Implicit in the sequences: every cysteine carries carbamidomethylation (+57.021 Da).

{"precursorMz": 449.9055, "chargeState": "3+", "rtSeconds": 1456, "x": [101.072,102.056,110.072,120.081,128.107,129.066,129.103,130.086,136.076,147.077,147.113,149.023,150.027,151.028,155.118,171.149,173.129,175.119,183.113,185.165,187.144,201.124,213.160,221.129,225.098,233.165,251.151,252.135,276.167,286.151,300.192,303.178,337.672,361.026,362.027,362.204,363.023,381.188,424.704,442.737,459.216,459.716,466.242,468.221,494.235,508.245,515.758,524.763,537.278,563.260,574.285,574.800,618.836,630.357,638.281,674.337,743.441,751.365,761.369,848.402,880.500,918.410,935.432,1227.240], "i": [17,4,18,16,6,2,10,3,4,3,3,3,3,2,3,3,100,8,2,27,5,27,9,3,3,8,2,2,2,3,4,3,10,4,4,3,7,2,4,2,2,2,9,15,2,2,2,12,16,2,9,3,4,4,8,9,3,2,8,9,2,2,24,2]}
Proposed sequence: TVVLSSSHAYQR (firm)
Modified residues: none
Calculated monoisotopic mass: 1346.6943 Da
Error: +0.3 ppm
Share of listed intensity explained: 71%
Bonds covered: 10 of 11
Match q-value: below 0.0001
Protein match: Proteasome assembly chaperone 2 (psmg2, A0A8C4DKF2)
Precursor neutral mass: 1346.695 Da
Order not fixed by the main ion series: T1-V2
Matched peaks: 101.072 immonium Q; 110.072 immonium H; 136.076 immonium Y; 173.129 a2; 175.119 y1; 183.113 b2-H2O; 185.165 internal-VL-CO; 201.124 b2; 213.160 internal-VL; 225.098 internal-SH; 286.151 y2-NH3; 300.192 b3; 303.178 y2; 337.672 y5^2; 381.188 y6^2; 424.704 y7^2; 459.216 y8-H2O^2; 459.716 y8-H2O^2 isotope; 466.242 y3; 468.221 y8^2; 515.758 y9-H2O^2; 524.763 y9^2; 537.278 y4; 674.337 y5; 761.369 y6; 848.402 y7; 918.410 y8-NH3; 935.432 y8

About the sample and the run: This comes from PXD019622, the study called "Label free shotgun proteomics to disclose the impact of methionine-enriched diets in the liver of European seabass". Sample source (organism): Dicentrarchus labrax. The sample was digested using trypsin. The mass spectrometer was Q Exactive.